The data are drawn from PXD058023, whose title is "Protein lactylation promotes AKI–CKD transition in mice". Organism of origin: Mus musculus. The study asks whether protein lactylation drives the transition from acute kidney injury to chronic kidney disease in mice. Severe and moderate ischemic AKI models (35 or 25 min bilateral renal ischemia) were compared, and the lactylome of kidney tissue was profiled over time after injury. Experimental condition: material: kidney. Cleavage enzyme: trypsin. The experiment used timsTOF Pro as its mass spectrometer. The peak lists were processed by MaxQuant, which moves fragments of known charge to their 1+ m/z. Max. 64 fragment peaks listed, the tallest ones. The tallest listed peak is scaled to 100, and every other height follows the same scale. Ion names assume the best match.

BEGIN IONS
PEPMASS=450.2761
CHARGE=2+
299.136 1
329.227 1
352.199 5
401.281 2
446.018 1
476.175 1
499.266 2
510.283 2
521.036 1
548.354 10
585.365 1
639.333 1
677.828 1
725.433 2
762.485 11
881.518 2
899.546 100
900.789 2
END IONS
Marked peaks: b2 at 352.20 | y4 at 401.28 | b3 at 499.27 | y5 at 548.35 | b5 at 725.43
Best hit: K[hydroxyisobutyryl]HFLIGV
Confidence: outside chance
Also possible: n/a
Observed mass: 898.538 Da